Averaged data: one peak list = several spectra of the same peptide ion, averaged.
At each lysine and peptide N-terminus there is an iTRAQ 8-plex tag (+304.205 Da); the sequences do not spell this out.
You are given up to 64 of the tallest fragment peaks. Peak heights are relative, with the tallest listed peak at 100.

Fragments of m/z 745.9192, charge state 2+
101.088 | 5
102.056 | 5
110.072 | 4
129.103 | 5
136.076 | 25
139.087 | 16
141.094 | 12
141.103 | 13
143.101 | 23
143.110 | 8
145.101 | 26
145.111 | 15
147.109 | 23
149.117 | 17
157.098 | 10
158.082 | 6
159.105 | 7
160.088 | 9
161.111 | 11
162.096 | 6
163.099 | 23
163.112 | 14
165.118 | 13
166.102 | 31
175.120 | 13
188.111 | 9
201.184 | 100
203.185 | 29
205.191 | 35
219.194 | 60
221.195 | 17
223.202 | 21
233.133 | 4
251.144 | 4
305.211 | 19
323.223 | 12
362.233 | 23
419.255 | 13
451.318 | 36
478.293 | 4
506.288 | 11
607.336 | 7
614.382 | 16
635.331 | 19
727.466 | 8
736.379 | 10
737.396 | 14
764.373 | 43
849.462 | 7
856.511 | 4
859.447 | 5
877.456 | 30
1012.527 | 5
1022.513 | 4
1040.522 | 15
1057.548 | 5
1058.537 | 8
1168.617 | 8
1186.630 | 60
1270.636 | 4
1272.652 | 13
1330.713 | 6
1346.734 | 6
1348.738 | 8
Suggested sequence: GGSEELYK, probability 99%
Monoisotopic mass: 1489.8238 Da
Explained intensity: 30%
Bonds covered: 7 of 7
From protein: Serine hydroxymethyltransferase (glyA, P0A825)
Position in protein: 243-250
Order not shown by the fragments: none
Peak annotations: 102.056: imm. E, 136.076: imm. Y, 305.211: whole tag, 362.233: b1, 419.255: b2, 451.318: y1, 478.293: a3, 506.288: b3, 607.336: a4, 614.382: y2, 635.331: b4, 727.466: y3, 736.379: a5, 764.373: b5, 849.462: a6, 856.511: y4, 859.447: b6-18, 877.456: b6, 1012.527: a7, 1022.513: b7-18, 1040.522: b7

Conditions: Sample: Escherichia coli. Acquired with HCD fragmentation.